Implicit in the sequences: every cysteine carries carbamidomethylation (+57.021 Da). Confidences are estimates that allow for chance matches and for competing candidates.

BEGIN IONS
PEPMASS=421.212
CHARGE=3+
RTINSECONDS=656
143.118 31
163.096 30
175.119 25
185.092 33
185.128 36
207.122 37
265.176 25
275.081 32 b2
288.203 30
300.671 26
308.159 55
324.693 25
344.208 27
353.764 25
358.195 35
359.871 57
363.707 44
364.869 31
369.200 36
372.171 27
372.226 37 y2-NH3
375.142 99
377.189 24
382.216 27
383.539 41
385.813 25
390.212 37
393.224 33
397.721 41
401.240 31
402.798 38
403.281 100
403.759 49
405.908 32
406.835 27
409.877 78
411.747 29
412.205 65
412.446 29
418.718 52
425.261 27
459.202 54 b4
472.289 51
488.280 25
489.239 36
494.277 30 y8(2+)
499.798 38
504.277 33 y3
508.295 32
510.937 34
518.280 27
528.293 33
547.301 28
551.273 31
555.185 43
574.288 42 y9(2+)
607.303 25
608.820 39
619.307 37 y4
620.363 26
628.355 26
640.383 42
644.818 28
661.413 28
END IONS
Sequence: NCLALADDKK(gg)
Confidence in the match: 0.70
Next best: NCLALADDK(gg)K (0.20)
The fragments leave the site open.
Species: Homo sapiens; Measured neutral mass: 1260.614 Da

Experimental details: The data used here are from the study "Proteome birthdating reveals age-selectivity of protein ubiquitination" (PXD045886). Sample species: Homo sapiens. Conditions of this sample: treatment: vehicle (DMSO). For digestion, trypsin was used. The measurements used Orbitrap Fusion Lumos as the mass spectrometer and HCD for fragmentation.